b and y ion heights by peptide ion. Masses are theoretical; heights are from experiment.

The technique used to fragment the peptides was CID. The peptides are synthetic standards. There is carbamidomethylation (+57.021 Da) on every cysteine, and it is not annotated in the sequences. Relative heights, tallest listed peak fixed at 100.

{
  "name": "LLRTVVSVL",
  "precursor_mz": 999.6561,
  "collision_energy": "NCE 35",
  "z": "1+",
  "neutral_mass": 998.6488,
  "ions": [[383.277, 8, "b3+"], [484.324, 4, "b4+"], [583.393, 5, "b5+"], [617.387, 9, "y6+"], [682.461, 7, "b6+"], [769.493, 20, "b7+"], [773.488, 9, "y7+"], [868.561, 38, "b8+"], [886.572, 100, "y8+"]]
}

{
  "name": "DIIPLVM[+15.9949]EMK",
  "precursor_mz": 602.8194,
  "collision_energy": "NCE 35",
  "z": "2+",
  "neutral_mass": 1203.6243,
  "ions": [[229.118, 17, "b2+"], [342.202, 23, "b3+"], [432.222, 21, "y7++"], [488.764, 19, "y8++"], [554.231, 2, "y4+"], [651.408, 2, "b6+"], [653.300, 1, "y5+"], [863.437, 100, "y7+"], [976.521, 8, "y8+"]]
}

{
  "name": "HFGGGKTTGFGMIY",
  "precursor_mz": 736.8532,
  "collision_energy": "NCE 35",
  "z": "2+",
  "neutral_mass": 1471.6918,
  "ions": [[285.135, 26, "b2+"], [295.165, 4, "y2+"], [342.156, 2, "b3+"], [399.178, 2, "b4+"], [456.199, 4, "b5+"], [495.743, 2, "b10++"], [524.254, 1, "b11++"], [566.279, 3, "y11++"], [584.294, 8, "b6+"], [589.774, 32, "b12++"], [630.296, 1, "y5+"], [646.316, 100, "b13++"], [668.324, 4, "y13++"], [685.342, 4, "b7+"], [687.317, 3, "y6+"], [786.389, 6, "b8+"], [788.365, 2, "y7+"], [843.411, 4, "b9+"], [889.412, 3, "y8+"], [990.479, 13, "b10+"], [1017.507, 1, "y9+"], [1047.501, 5, "b11+"], [1074.529, 2, "y10+"], [1131.550, 7, "y11+"], [1178.541, 13, "b12+"], [1188.572, 61, "y12+"], [1291.625, 1, "b13+"], [1335.640, 14, "y13+"]]
}

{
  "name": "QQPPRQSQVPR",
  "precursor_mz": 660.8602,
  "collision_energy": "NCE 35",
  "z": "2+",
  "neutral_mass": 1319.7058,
  "ions": [[272.172, 21, "y2+"], [525.278, 57, "b9++"], [532.802, 100, "y9++"], [573.804, 7, "b10++"], [586.331, 7, "y5+"], [596.831, 7, "y10++"], [607.331, 29, "b5+"], [714.389, 14, "y6+"], [950.480, 14, "b8+"], [1049.549, 50, "b9+"], [1064.596, 7, "y9+"], [1146.601, 14, "b10+"]]
}

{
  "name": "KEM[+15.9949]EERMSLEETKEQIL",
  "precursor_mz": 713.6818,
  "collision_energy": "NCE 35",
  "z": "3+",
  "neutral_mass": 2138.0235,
  "ions": [[245.186, 3, "y2+"], [258.145, 3, "b2+"], [373.245, 1, "y3+"], [410.187, 3, "b6++"], [475.707, 3, "b7++"], [502.287, 3, "y4+"], [519.223, 5, "b8++"], [534.223, 7, "b4+"], [575.765, 8, "b9++"], [595.319, 7, "y10++"], [630.382, 7, "y5+"], [640.286, 32, "b10++"], [660.839, 100, "y11++"], [663.265, 4, "b5+"], [704.808, 29, "b11++"], [731.430, 10, "y6+"], [738.890, 5, "y12++"], [755.332, 40, "b12++"], [803.411, 16, "y13++"], [819.367, 23, "b6+"], [860.472, 10, "y7+"], [867.933, 5, "y14++"], [883.900, 18, "b14++"], [941.450, 40, "y15++"], [947.930, 34, "b15++"], [950.407, 75, "b7+"], [989.515, 5, "y8+"], [1004.472, 25, "b16++"], [1005.972, 53, "y16++"], [1102.599, 1, "y9+"]]
}

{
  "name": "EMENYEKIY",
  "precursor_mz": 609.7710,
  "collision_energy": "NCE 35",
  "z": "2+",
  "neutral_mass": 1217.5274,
  "ions": [[182.081, 44, "y1+"], [261.090, 4, "b2+"], [276.655, 3, "y4++"], [295.165, 25, "y2+"], [358.187, 3, "y5++"], [390.133, 4, "b3+"], [415.208, 1, "y6++"], [423.260, 27, "y3+"], [462.692, 14, "b7++"], [479.729, 6, "y7++"], [504.176, 5, "b4+"], [519.234, 45, "b8++"], [545.250, 5, "y8++"], [552.303, 26, "y4+"], [667.239, 6, "b5+"], [715.366, 12, "y5+"], [796.282, 12, "b6+"], [829.409, 12, "y6+"], [924.377, 39, "b7+"], [958.452, 19, "y7+"], [1037.461, 100, "b8+"]]
}

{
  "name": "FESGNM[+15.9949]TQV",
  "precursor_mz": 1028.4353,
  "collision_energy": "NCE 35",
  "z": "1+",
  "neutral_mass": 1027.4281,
  "ions": [[347.193, 1, "y3+"], [421.172, 1, "b4+"], [494.228, 7, "y4+"], [535.215, 7, "b5+"], [608.271, 7, "y5+"], [665.292, 37, "y6+"], [682.250, 27, "b6+"], [752.324, 100, "y7+"], [783.298, 27, "b7+"], [881.367, 4, "y8+"], [911.356, 87, "b8+"]]
}

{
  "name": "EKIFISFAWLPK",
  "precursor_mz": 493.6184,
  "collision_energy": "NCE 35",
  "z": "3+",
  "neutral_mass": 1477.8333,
  "ions": [[147.113, 1, "y1+"], [244.166, 30, "y2+"], [258.145, 4, "b2+"], [259.652, 1, "b4++"], [272.168, 11, "y4++"], [307.687, 26, "y5++"], [316.194, 6, "b5++"], [357.250, 22, "y3+"], [359.710, 6, "b6++"], [371.229, 4, "b3+"], [381.221, 61, "y6++"], [424.737, 92, "y7++"], [433.245, 9, "b7++"], [468.763, 19, "b8++"], [518.297, 3, "b4+"], [543.329, 81, "y4+"], [554.813, 2, "y9++"], [561.803, 7, "b9++"], [611.355, 3, "y10++"], [614.366, 100, "y5+"], [618.345, 10, "b10++"], [631.381, 14, "b5+"], [666.871, 2, "b11++"], [675.403, 2, "y11++"], [718.413, 10, "b6+"], [761.434, 46, "y6+"], [848.466, 39, "y7+"], [865.482, 4, "b7+"], [936.519, 2, "b8+"], [1122.598, 1, "b9+"]]
}

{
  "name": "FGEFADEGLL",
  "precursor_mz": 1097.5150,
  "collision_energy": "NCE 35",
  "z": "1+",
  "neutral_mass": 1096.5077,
  "ions": [[334.140, 2, "b3+"], [481.208, 2, "b4+"], [546.277, 1, "y5+"], [552.245, 2, "b5+"], [617.314, 2, "y6+"], [667.272, 8, "b6+"], [764.383, 4, "y7+"], [796.315, 13, "b7+"], [853.336, 11, "b8+"], [893.425, 3, "y8+"], [950.447, 1, "y9+"], [966.420, 100, "b9+"]]
}

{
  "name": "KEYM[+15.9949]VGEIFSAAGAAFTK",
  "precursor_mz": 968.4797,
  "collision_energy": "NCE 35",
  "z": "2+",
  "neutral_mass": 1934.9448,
  "ions": [[395.229, 12, "y3+"], [412.219, 1, "y9++"], [421.208, 6, "b3+"], [466.266, 18, "y4+"], [485.753, 5, "y10++"], [537.303, 7, "y5+"], [542.295, 1, "y11++"], [557.268, 3, "b9++"], [568.244, 7, "b4+"], [594.325, 27, "y6+"], [635.327, 3, "y13++"], [636.302, 5, "b11++"], [665.362, 26, "y7+"], [667.312, 20, "b5+"], [671.821, 2, "b12++"], [684.862, 3, "y14++"], [700.332, 8, "b13++"], [724.333, 4, "b6+"], [735.850, 7, "b14++"], [736.399, 17, "y8+"], [758.379, 7, "y15++"], [771.369, 9, "b15++"], [823.431, 44, "y9+"], [839.911, 15, "y16++"], [844.903, 7, "b16++"], [853.376, 21, "b7+"], [895.427, 22, "b17++"], [904.432, 31, "y17++"], [970.499, 12, "y10+"], [1083.583, 60, "y11+"], [1113.529, 21, "b9+"], [1200.561, 10, "b10+"], [1212.626, 24, "y12+"], [1269.647, 100, "y13+"], [1271.598, 17, "b11+"], [1342.635, 19, "b12+"], [1368.716, 46, "y14+"], [1399.656, 6, "b13+"], [1470.693, 10, "b14+"], [1515.751, 8, "y15+"], [1541.730, 17, "b15+"], [1678.815, 14, "y16+"], [1688.799, 16, "b16+"], [1789.847, 9, "b17+"], [1807.857, 10, "y17+"]]
}

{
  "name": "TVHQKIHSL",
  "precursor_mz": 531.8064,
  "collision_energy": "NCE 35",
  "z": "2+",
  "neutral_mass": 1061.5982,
  "ions": [[201.123, 1, "b2+"], [219.134, 2, "y2+"], [338.182, 12, "b3+"], [356.193, 8, "y3+"], [422.743, 48, "b7++"], [431.748, 100, "y7++"], [466.241, 25, "b4+"], [469.277, 4, "y4+"], [481.283, 4, "y8++"], [594.336, 4, "b5+"], [597.372, 7, "y5+"], [707.420, 7, "b6+"], [725.430, 10, "y6+"], [844.479, 7, "b7+"], [862.489, 7, "y7+"]]
}

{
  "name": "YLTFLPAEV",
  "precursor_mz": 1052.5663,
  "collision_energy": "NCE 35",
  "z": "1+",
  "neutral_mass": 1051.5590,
  "ions": [[378.202, 1, "b3+"], [415.219, 100, "y4+"], [525.271, 11, "b4+"], [528.303, 18, "y5+"], [638.355, 58, "b5+"], [675.371, 10, "y6+"], [735.408, 5, "b6+"], [776.419, 8, "y7+"], [806.445, 14, "b7+"], [889.503, 2, "y8+"], [935.487, 70, "b8+"]]
}

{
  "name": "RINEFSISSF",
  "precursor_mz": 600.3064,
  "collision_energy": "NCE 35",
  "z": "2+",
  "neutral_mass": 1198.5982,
  "ions": [[253.118, 28, "y2+"], [270.192, 1, "b2+"], [340.150, 46, "y3+"], [384.235, 2, "b3+"], [430.735, 8, "b7++"], [453.234, 14, "y4+"], [474.251, 8, "b8++"], [513.278, 13, "b4+"], [517.767, 14, "b9++"], [540.266, 17, "y5+"], [660.346, 21, "b5+"], [687.335, 8, "y6+"], [747.378, 19, "b6+"], [860.462, 100, "b7+"], [930.420, 4, "y8+"], [947.495, 47, "b8+"], [1034.526, 31, "b9+"]]
}

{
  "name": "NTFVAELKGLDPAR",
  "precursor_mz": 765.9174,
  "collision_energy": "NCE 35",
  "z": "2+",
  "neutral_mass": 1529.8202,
  "ions": [[343.209, 92, "y3+"], [363.166, 10, "b3+"], [435.264, 1, "y8++"], [458.236, 8, "y4+"], [462.235, 5, "b4+"], [533.272, 3, "b5+"], [535.304, 4, "y10++"], [571.320, 6, "y5+"], [584.838, 5, "y11++"], [594.817, 2, "b11++"], [628.341, 64, "y6+"], [643.343, 2, "b12++"], [658.372, 25, "y12++"], [662.314, 9, "b6+"], [678.862, 2, "b13++"], [708.896, 16, "y13++"], [756.436, 22, "y7+"], [775.398, 8, "b7+"], [869.520, 26, "y8+"], [903.493, 4, "b8+"], [960.515, 6, "b9+"], [998.563, 23, "y9+"], [1069.600, 41, "y10+"], [1073.599, 12, "b10+"], [1168.668, 15, "y11+"], [1188.626, 100, "b11+"], [1315.737, 5, "y12+"], [1356.716, 4, "b13+"]]
}